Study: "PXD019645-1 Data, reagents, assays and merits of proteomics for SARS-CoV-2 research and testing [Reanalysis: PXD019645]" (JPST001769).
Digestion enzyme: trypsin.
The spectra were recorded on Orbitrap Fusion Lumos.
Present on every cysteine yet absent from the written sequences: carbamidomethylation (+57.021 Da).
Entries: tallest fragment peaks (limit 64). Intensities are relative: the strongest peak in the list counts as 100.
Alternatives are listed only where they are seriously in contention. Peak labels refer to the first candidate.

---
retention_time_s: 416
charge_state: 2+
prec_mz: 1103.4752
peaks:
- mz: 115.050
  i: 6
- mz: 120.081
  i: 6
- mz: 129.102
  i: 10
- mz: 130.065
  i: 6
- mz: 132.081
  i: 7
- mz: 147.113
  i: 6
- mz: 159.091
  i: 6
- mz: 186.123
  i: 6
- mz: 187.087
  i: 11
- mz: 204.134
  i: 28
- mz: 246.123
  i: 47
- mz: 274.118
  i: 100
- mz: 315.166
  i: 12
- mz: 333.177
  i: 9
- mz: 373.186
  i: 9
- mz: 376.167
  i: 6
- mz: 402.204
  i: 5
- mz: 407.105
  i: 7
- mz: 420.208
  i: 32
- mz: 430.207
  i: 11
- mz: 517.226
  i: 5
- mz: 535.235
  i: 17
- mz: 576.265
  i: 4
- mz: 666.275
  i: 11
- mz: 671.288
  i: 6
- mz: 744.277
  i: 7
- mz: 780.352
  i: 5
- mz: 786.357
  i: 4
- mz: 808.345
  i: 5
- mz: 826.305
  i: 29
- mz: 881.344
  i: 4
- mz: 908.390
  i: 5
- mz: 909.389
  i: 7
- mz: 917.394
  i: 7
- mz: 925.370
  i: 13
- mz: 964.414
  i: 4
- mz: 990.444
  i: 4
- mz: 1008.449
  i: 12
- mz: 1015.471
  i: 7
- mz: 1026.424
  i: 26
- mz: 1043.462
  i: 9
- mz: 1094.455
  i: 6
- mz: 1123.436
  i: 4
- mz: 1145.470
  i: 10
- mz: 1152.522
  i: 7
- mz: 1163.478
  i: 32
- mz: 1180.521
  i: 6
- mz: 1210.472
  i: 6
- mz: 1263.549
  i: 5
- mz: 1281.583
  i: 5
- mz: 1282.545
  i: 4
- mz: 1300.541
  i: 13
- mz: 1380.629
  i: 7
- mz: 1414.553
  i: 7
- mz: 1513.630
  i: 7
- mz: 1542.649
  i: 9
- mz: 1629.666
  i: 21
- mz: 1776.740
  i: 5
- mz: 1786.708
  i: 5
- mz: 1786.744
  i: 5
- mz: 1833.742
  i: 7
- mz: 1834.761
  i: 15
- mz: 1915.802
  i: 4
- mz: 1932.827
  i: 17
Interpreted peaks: 147.113 [y1] | 204.134 [y2] | 333.177 [y3] | 420.208 [y4] | 535.235 [y5] | 666.275 [y6] | 826.305 [y7] | 925.370 [y8] | 1026.424 [y9] | 1163.478 [y10] | 1300.541 [y11] | 1542.649 [y14] | 1629.666 [y15] | 1776.740 [y16] | 1833.742 [y17] | 917.394 [y17^2] | 1932.827 [y18] | 274.118 [b2] | 373.186 [b3] | 430.207 [b4] | 1043.462 [b10] | 1180.521 [b11] | 1281.583 [b12] | 1380.629 [b13] | 1786.744 [b16] | 129.102 [y1-18] | 186.123 [y2-18] | 315.166 [y3-18] | 517.226 [y5-18] | 1145.470 [y10-18] | 1915.802 [y18-17] | 1263.549 [b12-18] | 246.123 [a2] | 1015.471 [a10] | 115.050 [GG internal] | 407.105 [CMD internal] | 120.081 [imm F] | 159.091 [imm W] | 1834.761 [y17+i]
Leading candidate: SWVGFSGGQHHTVCMDSEGK (high, 99%)
Modifications: only the fixed ones
Formula: C93H136N28O31S2
Precursor mass error: -0.4 ppm
Bonds covered: 16 of 19
Residues whose order the peaks leave open: S1-W2, G7-Q9